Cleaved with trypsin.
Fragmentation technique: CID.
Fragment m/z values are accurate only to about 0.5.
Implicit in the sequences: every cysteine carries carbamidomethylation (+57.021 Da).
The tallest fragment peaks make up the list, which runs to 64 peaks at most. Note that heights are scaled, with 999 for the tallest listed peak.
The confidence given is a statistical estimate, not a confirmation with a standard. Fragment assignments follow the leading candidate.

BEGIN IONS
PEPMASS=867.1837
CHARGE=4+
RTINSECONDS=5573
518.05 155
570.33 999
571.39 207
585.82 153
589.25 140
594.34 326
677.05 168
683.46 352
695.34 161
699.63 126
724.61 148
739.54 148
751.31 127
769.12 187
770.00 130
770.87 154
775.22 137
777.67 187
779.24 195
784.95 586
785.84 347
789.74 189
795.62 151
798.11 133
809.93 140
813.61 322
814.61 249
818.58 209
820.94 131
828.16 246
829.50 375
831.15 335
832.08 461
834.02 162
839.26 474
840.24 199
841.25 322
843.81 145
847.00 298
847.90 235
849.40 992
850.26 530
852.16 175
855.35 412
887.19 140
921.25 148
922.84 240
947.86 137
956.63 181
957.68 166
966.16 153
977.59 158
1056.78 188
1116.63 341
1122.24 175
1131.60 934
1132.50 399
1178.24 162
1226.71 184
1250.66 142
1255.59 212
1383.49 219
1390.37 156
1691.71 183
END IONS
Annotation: 570.33 = y5, 683.46 = y6, 956.63 = y9, 777.67 = y16 2+, 1131.60 = y25 2+, 695.34 = b14 2+, 779.24 = b16 2+, 1255.59 = b28 2+, 1122.24 = y25-H2O 2+, 571.39 = y5 13C
Putative peptide: [Acetyl]-ADDHYSSSAASAPSPAAAAAAEAAAVVGSSVIPIVNK
Match probability: 90%
Competing matches: n/a
Mods: acetylation on the N-terminus
Formula: C149H237N41O54
Precursor mass error: -0.1 ppm
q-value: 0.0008
Order taken from the database: A1-A12, P13-S14, P15-A16, E22-G28, S29-V31, P33-K37